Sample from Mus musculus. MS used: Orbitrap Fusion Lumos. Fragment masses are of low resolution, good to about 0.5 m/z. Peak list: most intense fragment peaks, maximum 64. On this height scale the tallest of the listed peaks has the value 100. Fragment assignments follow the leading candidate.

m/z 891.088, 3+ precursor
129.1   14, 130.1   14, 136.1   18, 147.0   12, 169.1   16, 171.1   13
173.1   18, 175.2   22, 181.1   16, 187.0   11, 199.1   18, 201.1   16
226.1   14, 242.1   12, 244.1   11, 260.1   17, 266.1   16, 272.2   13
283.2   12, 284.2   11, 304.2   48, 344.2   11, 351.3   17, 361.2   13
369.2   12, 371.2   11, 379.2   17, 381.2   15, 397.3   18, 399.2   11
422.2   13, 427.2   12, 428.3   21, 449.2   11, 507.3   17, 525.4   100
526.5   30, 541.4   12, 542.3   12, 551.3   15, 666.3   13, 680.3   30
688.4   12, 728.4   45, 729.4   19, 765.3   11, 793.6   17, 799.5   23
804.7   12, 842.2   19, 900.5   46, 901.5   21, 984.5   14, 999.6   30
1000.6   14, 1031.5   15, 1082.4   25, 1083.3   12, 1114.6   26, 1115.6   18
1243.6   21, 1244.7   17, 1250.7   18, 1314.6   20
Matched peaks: 147.0 = y1 +K, 260.1 = y2 +I, 428.3 = y4 +PA, 525.4 = y5 +P, 688.4 = y6 +Y, 1031.5 = y9 +TQN, 381.2 = b3 +GRS(ph), 680.3 = b6 +PSD, 397.3 = b7²⁺ +I, 1082.4 = b10 +SSD, 129.1 = y1-H2O, 984.5 = b10-H3PO4, 283.2 = b3-H3PO4 or b5²⁺, 136.1 = Imm-Y, 526.5 = y5 isotope, 1083.3 = b10 isotope
Proposed peptides:
1) GRS(ph)PSDISSDVSIQMTQNYPPAIK (likely)
2) GRSPS(ph)DISSDVSIQMTQNYPPAIK (long shot)
Positional isomers that this scan does not fully resolve.
Observed mass: 2670.242 Da